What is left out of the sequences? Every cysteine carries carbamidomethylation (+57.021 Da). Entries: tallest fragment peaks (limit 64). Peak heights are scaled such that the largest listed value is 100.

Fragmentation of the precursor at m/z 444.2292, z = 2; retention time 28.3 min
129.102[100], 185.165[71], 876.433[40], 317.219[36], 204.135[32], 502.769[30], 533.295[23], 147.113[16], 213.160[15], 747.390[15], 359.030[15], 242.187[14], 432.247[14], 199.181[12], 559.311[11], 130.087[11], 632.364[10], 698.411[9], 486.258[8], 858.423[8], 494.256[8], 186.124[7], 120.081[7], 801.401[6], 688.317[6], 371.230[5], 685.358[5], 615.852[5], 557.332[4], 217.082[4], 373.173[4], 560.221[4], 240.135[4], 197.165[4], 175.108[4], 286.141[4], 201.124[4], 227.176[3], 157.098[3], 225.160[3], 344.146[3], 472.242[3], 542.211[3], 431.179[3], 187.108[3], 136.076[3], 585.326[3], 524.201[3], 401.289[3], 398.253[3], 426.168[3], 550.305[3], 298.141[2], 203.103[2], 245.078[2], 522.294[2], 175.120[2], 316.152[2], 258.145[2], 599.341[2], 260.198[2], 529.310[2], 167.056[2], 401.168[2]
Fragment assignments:
y(1)-H2O: 129.102
y(1): 147.113
y(2)-H2O: 242.187
y(1)-NH3: 130.087
imm(F): 120.081
y(5): 685.358
a(2): 175.108
imm(Y): 136.076
b(2): 203.103
y(4): 522.294
y(2): 260.198
Rank 1: TTYDFIK (90%)
PTMs: none; Monoisotopic mass: 886.4436 Da; Explained intensity: 26%; Cleavages seen: 4 of 6; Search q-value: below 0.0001; Precursor neutral mass: 886.444 Da
Another precursor seems to contribute: VILKEDVTDLGK (3+, m/z 443.93): y(2) 204.135, b(2) 213.160, y(3) 317.219, y(4) 432.247, y(5) 533.295, y(6) 632.364, b(6) 698.411, y(7) 747.390, y(8) 876.433

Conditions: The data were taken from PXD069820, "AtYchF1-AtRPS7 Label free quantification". Sample species: Arabidopsis thaliana. Sample details: material: whole seedlings; time: 11 days old. The proteins were cleaved with trypsin. Instrument used: Orbitrap Fusion Lumos. Fragmentation used: HCD.